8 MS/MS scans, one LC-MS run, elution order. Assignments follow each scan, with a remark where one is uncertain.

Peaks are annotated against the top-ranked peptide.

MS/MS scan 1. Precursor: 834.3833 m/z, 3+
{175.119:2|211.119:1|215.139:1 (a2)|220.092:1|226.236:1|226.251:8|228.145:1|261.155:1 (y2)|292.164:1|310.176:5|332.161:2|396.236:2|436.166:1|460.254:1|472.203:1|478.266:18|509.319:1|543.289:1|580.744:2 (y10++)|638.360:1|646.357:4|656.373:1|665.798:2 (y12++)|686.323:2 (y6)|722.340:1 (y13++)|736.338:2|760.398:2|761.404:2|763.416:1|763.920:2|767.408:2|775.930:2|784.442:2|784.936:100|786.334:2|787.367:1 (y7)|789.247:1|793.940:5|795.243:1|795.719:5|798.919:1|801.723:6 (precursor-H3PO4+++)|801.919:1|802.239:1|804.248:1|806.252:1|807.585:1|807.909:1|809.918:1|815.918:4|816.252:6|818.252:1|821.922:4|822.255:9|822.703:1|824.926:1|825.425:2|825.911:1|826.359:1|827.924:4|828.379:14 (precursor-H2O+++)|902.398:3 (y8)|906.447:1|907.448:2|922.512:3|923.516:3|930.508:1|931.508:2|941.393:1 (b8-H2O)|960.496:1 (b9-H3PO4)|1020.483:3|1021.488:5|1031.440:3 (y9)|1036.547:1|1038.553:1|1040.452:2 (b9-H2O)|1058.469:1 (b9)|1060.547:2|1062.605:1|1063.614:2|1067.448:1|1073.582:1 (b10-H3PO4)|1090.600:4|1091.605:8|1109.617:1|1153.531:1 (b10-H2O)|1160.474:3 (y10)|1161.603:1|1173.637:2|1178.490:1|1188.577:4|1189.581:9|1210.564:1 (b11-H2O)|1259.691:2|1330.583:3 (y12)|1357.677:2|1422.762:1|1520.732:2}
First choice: ELS[+79.9663]LNHGQVIGLEEDTSSNHNK
Estimated probability: 90%

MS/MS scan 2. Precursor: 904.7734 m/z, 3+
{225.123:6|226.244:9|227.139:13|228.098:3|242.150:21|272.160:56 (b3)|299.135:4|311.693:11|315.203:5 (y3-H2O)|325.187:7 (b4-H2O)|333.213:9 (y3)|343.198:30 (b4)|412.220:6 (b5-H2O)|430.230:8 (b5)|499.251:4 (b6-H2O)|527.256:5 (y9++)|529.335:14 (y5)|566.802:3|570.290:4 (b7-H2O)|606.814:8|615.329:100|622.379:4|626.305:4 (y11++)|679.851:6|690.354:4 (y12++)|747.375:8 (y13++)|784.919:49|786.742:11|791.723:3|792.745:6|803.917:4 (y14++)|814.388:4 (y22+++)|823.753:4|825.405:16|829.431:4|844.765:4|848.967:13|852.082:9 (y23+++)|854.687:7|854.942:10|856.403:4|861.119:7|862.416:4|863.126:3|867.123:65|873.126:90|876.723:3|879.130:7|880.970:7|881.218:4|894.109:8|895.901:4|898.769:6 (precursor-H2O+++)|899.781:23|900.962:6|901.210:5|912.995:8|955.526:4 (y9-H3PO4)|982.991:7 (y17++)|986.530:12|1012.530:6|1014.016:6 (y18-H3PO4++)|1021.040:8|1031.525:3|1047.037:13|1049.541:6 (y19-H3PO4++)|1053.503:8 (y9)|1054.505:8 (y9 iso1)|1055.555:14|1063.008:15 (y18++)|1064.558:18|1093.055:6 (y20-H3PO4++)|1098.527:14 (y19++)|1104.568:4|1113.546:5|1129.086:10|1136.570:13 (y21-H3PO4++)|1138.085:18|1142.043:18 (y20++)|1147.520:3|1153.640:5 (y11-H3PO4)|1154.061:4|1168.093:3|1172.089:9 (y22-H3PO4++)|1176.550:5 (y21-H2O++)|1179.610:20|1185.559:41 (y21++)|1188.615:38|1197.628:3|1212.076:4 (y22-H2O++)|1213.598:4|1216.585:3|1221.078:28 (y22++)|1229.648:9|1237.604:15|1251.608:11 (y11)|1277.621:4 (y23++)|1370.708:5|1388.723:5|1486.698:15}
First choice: SALASSAC[+57.0215]TEQINKPTPM[+15.9949]LS[+79.9663]PVSVK
Estimated probability: 98%

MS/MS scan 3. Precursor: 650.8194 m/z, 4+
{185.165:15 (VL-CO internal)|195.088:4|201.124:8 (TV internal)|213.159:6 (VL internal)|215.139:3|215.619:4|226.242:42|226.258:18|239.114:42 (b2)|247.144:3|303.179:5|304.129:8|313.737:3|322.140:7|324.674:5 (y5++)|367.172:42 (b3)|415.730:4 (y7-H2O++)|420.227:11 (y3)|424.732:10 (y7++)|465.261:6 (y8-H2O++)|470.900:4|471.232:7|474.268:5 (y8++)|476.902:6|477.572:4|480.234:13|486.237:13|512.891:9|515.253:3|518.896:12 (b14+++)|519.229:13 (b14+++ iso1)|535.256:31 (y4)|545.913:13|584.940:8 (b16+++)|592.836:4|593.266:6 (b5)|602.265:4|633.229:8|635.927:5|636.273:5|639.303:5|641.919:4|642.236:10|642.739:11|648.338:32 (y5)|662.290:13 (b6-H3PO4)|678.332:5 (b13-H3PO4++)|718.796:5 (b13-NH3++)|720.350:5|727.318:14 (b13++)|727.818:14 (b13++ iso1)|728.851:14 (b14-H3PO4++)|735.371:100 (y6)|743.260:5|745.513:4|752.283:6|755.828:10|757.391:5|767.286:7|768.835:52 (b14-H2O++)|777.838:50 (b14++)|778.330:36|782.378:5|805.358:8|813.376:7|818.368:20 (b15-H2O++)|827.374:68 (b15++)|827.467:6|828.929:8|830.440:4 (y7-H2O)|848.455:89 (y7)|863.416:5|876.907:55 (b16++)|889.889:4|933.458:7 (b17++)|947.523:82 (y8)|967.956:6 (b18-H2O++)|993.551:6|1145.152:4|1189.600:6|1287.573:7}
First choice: THQPES[+79.9663]PTARPGNTVVLSIDC[+57.0215]LK
Estimated probability: 95%

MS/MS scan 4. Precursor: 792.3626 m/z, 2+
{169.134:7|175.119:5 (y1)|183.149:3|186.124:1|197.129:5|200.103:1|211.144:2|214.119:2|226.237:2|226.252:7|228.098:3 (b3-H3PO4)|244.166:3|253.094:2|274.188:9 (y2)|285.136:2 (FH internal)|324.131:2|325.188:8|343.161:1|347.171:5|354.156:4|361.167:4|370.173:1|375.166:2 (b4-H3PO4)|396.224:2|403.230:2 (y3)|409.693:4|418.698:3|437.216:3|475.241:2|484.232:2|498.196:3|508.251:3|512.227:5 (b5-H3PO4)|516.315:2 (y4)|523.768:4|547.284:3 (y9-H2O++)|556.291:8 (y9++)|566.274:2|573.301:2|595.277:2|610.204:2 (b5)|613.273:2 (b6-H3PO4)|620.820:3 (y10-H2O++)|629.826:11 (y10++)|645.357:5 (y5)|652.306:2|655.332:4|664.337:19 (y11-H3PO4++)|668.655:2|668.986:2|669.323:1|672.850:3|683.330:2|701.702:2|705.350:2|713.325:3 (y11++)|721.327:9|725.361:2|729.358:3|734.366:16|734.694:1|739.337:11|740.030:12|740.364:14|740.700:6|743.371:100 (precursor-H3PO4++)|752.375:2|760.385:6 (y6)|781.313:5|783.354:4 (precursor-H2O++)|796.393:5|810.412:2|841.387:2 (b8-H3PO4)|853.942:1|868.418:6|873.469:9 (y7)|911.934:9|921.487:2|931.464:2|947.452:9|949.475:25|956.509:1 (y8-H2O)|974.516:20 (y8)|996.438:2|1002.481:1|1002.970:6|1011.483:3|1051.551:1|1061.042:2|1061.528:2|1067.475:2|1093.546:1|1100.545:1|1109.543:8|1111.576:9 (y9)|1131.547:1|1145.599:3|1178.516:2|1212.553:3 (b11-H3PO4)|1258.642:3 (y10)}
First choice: SAS[+79.9663]FHTLDELEVR
Estimated probability: 98%

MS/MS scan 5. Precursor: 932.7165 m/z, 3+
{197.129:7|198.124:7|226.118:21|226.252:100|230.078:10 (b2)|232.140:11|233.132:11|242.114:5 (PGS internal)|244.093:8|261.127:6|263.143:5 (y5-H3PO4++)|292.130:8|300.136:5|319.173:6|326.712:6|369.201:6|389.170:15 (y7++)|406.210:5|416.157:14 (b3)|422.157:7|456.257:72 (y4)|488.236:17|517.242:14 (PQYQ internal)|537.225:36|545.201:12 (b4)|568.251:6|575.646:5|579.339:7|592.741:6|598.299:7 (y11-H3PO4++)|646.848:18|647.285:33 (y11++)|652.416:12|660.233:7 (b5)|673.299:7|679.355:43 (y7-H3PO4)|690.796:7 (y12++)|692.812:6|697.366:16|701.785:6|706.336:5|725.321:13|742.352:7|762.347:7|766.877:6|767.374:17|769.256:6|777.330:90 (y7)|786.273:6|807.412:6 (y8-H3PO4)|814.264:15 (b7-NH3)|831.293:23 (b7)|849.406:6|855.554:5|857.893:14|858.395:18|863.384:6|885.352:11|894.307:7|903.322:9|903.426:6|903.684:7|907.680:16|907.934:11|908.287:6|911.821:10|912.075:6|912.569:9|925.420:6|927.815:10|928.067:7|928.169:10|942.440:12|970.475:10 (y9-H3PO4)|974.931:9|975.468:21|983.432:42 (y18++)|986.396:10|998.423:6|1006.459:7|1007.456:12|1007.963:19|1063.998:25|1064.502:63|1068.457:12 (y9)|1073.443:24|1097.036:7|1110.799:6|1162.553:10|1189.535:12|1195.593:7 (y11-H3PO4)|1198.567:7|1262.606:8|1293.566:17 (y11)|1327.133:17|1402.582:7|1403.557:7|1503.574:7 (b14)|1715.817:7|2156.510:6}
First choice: DNWEDGNPGSWGTSPQYQPGS[+79.9663]PPSR
Estimated probability: 99%

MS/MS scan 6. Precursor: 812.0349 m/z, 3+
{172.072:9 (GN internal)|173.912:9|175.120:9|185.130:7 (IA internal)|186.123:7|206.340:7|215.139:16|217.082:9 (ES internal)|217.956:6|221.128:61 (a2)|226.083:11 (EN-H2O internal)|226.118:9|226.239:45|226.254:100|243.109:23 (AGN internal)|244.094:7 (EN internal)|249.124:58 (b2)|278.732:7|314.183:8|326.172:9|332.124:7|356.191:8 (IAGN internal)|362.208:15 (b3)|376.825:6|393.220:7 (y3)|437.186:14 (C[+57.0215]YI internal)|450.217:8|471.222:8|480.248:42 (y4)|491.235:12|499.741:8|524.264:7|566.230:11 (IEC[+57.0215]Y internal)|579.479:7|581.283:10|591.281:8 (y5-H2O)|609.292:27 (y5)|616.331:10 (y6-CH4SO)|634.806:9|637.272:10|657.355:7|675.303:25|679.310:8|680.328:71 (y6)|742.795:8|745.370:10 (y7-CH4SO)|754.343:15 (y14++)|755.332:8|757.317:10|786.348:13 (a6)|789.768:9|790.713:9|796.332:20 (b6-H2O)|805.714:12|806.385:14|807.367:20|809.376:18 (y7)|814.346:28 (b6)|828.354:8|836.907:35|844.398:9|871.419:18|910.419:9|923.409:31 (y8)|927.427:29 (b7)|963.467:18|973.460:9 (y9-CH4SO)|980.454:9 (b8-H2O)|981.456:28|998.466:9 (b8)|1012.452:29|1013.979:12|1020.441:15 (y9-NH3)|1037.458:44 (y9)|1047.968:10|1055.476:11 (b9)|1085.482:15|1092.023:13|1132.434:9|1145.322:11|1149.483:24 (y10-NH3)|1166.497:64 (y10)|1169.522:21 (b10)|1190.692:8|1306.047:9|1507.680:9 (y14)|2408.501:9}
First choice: TFIEC[+57.0215]YIAGNVENNEAESM[+15.9949]VK
Estimated probability: 99%

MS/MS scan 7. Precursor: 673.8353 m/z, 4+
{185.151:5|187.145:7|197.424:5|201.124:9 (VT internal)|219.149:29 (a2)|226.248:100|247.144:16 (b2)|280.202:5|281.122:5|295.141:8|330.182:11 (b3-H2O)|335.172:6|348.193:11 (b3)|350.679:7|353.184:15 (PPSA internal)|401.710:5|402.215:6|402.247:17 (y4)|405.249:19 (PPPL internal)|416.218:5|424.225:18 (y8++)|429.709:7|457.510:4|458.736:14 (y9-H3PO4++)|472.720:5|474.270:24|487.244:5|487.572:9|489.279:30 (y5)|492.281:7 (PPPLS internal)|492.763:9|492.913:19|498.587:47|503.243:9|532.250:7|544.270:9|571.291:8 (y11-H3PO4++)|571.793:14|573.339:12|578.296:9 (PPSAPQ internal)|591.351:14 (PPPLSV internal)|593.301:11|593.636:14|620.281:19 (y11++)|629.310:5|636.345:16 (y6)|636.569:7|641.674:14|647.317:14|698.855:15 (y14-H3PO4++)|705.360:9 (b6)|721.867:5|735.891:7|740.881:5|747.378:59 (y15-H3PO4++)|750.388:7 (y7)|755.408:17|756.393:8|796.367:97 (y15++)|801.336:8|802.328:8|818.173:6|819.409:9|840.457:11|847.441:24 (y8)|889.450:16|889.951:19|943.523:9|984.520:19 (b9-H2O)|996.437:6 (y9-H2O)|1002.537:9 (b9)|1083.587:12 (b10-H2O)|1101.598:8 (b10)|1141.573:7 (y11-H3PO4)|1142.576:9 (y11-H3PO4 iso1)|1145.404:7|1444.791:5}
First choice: FVTYPPPLSVPPSAPQS[+79.9663]PNFSGGLR
Estimated probability: 99%

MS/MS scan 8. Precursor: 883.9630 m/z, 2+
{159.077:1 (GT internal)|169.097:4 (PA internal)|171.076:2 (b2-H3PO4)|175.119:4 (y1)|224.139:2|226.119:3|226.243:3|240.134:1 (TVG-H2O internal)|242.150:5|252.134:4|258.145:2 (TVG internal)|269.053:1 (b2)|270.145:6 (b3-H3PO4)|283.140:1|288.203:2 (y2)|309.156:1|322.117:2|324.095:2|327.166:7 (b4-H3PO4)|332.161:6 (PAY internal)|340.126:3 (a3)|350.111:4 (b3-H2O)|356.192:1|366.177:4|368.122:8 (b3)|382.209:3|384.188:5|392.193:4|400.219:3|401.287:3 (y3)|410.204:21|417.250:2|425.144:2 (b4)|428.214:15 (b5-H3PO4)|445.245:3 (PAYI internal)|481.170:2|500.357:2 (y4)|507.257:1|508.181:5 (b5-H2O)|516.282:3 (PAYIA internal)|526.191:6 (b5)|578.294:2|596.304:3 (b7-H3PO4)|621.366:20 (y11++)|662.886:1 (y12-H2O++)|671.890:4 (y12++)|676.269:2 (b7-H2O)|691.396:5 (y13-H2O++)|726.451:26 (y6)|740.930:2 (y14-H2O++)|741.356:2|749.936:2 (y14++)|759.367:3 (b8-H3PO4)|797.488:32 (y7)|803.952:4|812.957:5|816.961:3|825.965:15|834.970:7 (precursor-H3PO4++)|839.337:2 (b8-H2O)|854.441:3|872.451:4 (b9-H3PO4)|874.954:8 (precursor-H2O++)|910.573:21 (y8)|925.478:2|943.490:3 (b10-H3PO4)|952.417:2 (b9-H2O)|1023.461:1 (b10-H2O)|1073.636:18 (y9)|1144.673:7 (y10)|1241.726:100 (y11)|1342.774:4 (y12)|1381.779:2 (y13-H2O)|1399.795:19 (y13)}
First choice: S[+79.9663]TVGTPAYIAPEVLLR
Estimated probability: 65%
Runners-up: ST[+79.9663]VGTPAYIAPEVLLR (35%)

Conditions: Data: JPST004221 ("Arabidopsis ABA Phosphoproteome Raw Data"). Origin (species): Arabidopsis thaliana. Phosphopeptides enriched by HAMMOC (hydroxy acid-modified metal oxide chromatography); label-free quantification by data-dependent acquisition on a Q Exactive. Recorded for this sample: strain: Col-0; genotype: wild type; material: shoot; treatment: abscisic acid (ABA); dose: 50 µM; time: 90 min; extract: phosphopeptide enrichment (HAMMOC). The digestion used trypsin. The peptide ions were fragmented by HCD; the mass spectrometer was Q Exactive.